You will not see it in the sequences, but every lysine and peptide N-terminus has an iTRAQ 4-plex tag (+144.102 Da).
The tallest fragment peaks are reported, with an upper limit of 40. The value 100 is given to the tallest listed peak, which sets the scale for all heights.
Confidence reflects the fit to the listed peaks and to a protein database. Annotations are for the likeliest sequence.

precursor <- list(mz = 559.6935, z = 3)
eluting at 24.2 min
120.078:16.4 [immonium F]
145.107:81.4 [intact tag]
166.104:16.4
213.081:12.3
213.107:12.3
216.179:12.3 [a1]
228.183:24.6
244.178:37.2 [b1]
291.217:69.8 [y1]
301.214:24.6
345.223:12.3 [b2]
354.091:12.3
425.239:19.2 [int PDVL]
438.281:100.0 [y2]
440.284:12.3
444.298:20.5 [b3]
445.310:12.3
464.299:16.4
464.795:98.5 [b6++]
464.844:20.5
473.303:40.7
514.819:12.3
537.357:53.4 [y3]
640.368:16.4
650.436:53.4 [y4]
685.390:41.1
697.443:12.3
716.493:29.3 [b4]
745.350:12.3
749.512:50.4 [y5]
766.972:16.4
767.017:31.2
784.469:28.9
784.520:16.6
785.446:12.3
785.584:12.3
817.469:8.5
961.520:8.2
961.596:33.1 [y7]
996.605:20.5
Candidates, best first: {"VTVKPDVLVFK": "almost certain"}
Modifications: only the fixed ones; Formula: C72[13C]9H137N16[15N]3O18; Theoretical neutral mass: 1676.0602 Da; Cleavages seen: 9 of 10; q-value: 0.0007; Source protein: Peptidase S8/S53 domain-containing protein (COLO4_26535, A0A1R3HWI1); Residues: 667-677; Measured neutral mass: 1676.059 Da; Order taken from the database: P5-D6

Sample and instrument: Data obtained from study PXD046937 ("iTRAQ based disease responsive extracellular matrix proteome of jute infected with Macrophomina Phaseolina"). The sample originates from Corchorus olitorius. Recorded for this sample: run type: fraction series; material: seedling extracellular matrix; extract: CaCl2-extracted cell wall proteins; itraq mix: uninfected control (114), Macrophomina phaseolina infected 24 h (115), 48 h (116), 96 h (117); fraction: SCX fraction 6. Digested with trypsin. MS instrument: TripleTOF 6600.